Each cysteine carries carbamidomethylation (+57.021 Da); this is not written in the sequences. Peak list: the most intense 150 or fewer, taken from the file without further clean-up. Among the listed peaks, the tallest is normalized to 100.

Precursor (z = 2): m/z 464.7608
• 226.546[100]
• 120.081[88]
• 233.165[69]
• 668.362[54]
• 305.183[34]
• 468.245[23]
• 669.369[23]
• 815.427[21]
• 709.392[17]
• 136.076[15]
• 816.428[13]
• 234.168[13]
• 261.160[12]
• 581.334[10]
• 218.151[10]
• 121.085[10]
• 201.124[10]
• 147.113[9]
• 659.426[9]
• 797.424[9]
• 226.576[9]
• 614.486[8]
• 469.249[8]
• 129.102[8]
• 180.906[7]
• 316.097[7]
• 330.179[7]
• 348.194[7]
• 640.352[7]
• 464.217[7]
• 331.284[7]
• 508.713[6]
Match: LFSLYSAK (confidence 99%)
PTMs: none; Formula: C45H69N9O12; Monoisotopic mass: 927.5066 Da; Bond coverage: 7 of 7; Source protein: EF-hand domain-containing protein (ENT78_06540, A0A7V4NFN0); Order not shown by the fragments: none
Ion assignments: F immonium = 120.081, F immonium M+1 = 121.085, y1-18 = 129.102, Y immonium = 136.076, y1 = 147.113, y2-17 = 201.124, y2 = 218.151, a2 = 233.165, a2 M+1 = 234.168, b2 = 261.160, y3 = 305.183, b3-18 = 330.179, b3 = 348.194, y4 = 468.245, y4 M+1 = 469.249, y5 = 581.334, y6 = 668.362, y6 M+1 = 669.369, y7-18 = 797.424, y7 = 815.427, y7 M+1 = 816.428

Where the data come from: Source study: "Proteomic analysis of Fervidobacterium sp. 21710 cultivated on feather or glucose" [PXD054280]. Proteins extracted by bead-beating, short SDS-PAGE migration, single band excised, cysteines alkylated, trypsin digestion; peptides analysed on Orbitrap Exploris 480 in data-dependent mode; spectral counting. Experimental condition: organism: Fervidobacterium sp; strain: DSM 21710; genome: CP126500. The protease here was trypsin. Recorded on Orbitrap Exploris 480.